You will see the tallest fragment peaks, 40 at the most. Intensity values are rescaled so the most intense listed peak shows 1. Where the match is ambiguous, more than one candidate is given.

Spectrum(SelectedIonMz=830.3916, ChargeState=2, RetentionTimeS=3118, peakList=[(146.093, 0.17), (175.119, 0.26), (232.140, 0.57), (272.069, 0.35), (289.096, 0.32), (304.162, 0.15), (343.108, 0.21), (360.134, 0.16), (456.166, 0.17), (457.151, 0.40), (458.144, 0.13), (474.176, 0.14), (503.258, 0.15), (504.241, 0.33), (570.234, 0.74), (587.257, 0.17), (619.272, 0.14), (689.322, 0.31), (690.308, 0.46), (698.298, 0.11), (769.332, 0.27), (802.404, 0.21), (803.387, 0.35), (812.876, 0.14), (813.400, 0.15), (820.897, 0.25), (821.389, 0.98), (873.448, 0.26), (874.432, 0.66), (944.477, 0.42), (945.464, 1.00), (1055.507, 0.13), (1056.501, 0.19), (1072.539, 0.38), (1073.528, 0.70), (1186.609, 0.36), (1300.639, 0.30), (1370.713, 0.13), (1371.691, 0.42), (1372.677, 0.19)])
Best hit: GAC(cam)GELRQPQDIC(cam)R (prob. 60%); else none of these (prob. 40%)
Measured neutral mass: 1658.769 Da
Matched peaks: 175.119 -> y1, 289.096 -> b3, 457.151 -> b5-H2O, 570.234 -> b6-H2O, 821.389 -> precursor-H2O++, 1055.507 -> y8-NH3, 1072.539 -> y8, 1371.691 -> y11
Probably co-isolated: QC(cam)ANLQAAIADAEQR/2 at m/z 829.90, with 360.134 -> b3, 474.176 -> b4, 503.258 -> y4, 587.257 -> b5, 689.322 -> y6, 802.404 -> y7, 873.448 -> y8, 944.477 -> y9

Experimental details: The biological source of the sample is Homo sapiens. The protease used was trypsin. The mass spectrometer used was Orbitrap Exploris 480, with HCD as the fragmentation method.